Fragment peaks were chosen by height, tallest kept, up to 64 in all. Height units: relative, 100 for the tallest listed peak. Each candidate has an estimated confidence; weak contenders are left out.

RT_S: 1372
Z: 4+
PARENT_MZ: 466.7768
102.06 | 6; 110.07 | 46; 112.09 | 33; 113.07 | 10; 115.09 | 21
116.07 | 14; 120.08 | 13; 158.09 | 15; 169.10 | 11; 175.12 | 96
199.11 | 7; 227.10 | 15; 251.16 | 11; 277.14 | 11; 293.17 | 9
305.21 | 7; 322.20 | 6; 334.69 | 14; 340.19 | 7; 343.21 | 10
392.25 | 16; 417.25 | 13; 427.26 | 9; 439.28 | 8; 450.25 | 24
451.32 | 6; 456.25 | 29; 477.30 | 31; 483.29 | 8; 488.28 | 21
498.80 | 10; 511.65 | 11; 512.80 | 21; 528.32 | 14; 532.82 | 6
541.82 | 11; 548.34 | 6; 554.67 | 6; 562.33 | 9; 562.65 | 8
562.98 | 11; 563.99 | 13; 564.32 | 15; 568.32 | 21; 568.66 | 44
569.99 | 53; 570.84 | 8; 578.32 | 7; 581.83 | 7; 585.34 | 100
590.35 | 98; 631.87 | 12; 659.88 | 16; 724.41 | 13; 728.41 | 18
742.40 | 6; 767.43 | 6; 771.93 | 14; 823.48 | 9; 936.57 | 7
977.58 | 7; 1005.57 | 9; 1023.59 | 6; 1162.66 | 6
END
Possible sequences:
1. (+304.21)-SHRPELVRPALER 0.99
PTMs: a TMTpro tag on the N-terminus
Theoretical neutral mass: 1863.0764 Da
Error: +0.9 ppm
Intensity explained: 65%
Cleavages seen: 10 of 12
Observed mass: 1863.078 Da
Peptide ends: one end was not made by the enzyme
Residues whose order the peaks leave open: H2-R3, L11-E12
Peaks accounted for:
102.06 → imm E
110.07 → imm H
112.09 → imm R-17
158.09 → y1-17
169.10 → PA internal
175.12 → y1
199.11 → PE-28 internal
227.10 → PE internal
293.17 → y5^2
305.21 → tag ion
334.69 → b3-17^2
340.19 → PEL internal
343.21 → b3^2
392.25 → b1
417.25 → y3
427.26 → b8^3
456.25 → b5^2
477.30 → y8^2
483.29 → b10^3
488.28 → y4
512.80 → b6^2
532.82 → y9-18^2
541.82 → y9^2
562.33 → b7^2
581.83 → y10-17^2
585.34 → y5
590.35 → y10^2
631.87 → b8-17^2
659.88 → y11-17^2
724.41 → y6-17
728.41 → y12-17^2
823.48 → y7-17
936.57 → y8-17
1162.66 → y10-17

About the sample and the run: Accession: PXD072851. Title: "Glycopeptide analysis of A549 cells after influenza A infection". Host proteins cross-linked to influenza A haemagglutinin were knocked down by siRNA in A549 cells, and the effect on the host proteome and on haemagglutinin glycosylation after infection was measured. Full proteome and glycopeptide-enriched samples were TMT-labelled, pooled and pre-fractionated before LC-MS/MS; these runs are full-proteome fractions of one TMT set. Experimental condition: organism: Homo sapiens; influenza A virus; strain: A549; material: cells; fraction: F13. The peptides come from proteins digested with trypsin. The data were collected using HCD fragmentation.